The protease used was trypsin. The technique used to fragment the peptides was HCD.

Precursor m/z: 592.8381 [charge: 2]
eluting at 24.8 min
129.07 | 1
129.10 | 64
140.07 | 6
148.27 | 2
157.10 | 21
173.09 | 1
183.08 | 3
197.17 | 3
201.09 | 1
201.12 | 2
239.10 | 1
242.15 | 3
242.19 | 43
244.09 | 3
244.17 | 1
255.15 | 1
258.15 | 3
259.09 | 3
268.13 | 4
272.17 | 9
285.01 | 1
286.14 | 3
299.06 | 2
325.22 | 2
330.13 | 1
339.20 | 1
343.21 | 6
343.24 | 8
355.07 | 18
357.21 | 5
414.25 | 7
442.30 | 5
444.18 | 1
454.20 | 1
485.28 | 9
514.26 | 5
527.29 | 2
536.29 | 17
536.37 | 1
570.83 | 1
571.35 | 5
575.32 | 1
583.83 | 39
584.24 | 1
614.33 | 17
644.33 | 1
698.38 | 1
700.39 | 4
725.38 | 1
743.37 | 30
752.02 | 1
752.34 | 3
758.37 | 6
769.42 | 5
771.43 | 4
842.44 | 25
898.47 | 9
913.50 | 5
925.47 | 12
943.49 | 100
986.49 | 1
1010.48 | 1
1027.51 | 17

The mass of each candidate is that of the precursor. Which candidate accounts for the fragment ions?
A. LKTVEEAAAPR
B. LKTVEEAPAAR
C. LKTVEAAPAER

A - LKTVEEAAAPR. Matched fragment ions of the b and y series: 16 for A, 13 for B and 10 for C.

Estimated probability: 0.99
Peaks accounted for: 173.09: int(EA-CO) | 183.08: int(EA-H2O) | 201.09: int(EA) | 201.12: int(TV) | 242.19: b2 | 255.15: y2-NH3 | 259.09: int(EE) | 272.17: y2 | 325.22: b3-H2O | 330.13: int(EEA) | 343.21: y3 | 343.24: b3 | 414.25: y4 | 442.30: b4 | 485.28: y5 | 527.29: y10-H2O++ | 536.29: y10++ | 571.35: b5 | 583.83: precursor-H2O++ | 614.33: y6 | 700.39: b6 | 743.37: y7 | 771.43: b7 | 842.44: y8 | 913.50: b9 | 925.47: y9-H2O | 943.49: y9